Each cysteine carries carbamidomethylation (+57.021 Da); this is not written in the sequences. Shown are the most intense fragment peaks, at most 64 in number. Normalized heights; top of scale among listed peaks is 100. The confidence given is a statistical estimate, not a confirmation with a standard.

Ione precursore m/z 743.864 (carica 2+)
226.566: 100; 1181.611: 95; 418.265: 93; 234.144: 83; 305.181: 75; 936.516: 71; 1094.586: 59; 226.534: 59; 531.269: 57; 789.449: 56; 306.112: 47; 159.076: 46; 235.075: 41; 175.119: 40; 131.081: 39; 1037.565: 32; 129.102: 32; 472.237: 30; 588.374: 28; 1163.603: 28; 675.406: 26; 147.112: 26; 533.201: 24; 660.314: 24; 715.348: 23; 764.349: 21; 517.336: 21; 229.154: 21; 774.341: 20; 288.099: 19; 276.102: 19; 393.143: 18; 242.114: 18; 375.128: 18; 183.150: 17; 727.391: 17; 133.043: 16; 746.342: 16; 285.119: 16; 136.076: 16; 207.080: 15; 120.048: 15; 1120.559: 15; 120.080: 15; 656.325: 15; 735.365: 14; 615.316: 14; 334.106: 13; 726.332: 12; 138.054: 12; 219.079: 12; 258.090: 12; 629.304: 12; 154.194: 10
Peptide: SAM[Oxidation]SGTFNSAVLASK - 99%
PTMs: oxidation on M3; Chemical formula: C62H103N17O23S; Monoisotopic mass: 1485.7133 Da; Cleavages seen: 13 of 14; From protein: EDD domain protein, DegV family (Ferpe_0426, H9UAM3); Residues: 98-112; Observed mass: 1485.713 Da; Order taken from the database: S1-A2
Peak assignments:
120.080	immonium F
129.102	y1-H2O
131.081	a2
147.112	y1
159.076	b2
207.080	int. M[Oxidation]S-CO
219.079	int. AM[Oxidation]
234.144	y2
235.075	int. M[Oxidation]S
242.114	b3-CH4SO
288.099	b3-H2O
305.181	y3
306.112	b3
375.128	b4-H2O
393.143	b4
418.265	y4
517.336	y5
533.201	b6-H2O
588.374	y6
656.325	y13-NH3²⁺
675.406	y7
735.365	prec-NH3²⁺
789.449	y8
936.516	y9
1037.565	y10
1094.586	y11
1163.603	y12-H2O
1181.611	y12

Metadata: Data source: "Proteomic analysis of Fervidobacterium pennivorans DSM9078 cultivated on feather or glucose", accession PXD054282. The sample was prepared from Fervidobacterium pennivorans DSM 9078. Sample conditions: strain: DSM 9078; genome: CP003260. Cleavage enzyme: trypsin. Instrument used: Orbitrap Exploris 480.